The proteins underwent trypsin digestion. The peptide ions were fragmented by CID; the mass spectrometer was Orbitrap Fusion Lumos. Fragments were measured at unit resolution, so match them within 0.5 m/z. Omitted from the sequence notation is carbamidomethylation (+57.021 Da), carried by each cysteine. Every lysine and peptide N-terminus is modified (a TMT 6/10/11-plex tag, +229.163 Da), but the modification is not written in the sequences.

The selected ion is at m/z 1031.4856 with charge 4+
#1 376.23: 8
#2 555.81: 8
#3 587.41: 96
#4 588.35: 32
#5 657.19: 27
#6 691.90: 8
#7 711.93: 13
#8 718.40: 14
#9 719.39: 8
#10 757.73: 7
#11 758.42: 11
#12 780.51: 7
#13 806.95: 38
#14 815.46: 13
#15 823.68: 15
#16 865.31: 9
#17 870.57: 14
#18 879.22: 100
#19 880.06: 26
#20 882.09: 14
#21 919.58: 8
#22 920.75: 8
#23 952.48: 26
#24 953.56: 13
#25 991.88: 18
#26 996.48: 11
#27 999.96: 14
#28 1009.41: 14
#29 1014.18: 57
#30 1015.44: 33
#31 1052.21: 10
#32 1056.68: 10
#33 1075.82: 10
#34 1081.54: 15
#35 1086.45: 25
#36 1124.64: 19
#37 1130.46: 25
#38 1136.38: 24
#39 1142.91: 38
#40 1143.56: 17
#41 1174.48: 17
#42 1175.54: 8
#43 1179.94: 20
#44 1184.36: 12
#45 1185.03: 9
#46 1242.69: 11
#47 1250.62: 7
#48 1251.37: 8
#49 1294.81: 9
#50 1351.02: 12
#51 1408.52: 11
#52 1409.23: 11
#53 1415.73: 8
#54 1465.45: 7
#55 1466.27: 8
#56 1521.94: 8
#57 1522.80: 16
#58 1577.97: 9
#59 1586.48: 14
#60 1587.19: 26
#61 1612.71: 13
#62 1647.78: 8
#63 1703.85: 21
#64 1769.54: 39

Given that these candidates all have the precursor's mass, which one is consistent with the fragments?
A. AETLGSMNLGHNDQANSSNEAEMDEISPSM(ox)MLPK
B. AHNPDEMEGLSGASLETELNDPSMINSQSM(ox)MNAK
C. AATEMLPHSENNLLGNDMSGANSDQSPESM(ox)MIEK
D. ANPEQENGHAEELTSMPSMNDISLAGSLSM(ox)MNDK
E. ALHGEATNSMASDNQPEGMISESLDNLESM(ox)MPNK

Option E, ALHGEATNSMASDNQPEGMISESLDNLESM(ox)MPNK. Matched b and y fragment ions: 7 for A, 3 for B, 6 for C, 5 for D and 22 for E.

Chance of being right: 90%
Other contenders: ALHGEATNSMASDNQPEGMISESLDNLESMM(ox)PNK 5%
Peaks accounted for, taking the likeliest candidate: y1 376.23; y3 587.41; y4 718.40; y5 865.31; y6 952.48; y7 1081.54; y14²⁺ 920.75; y19²⁺ 1184.36; b9²⁺ 555.81; b11²⁺ 657.19; b13²⁺ 757.73; b15²⁺ 879.22; b17²⁺ 991.88; b19²⁺ 1086.45; b20²⁺ 1142.91; b22²⁺ 1250.62; b24²⁺ 1351.02; b25²⁺ 1408.52; b26²⁺ 1465.45; b27²⁺ 1521.94; b28²⁺ 1586.48; a6 780.51; y3 13C 588.35; y6 13C 953.56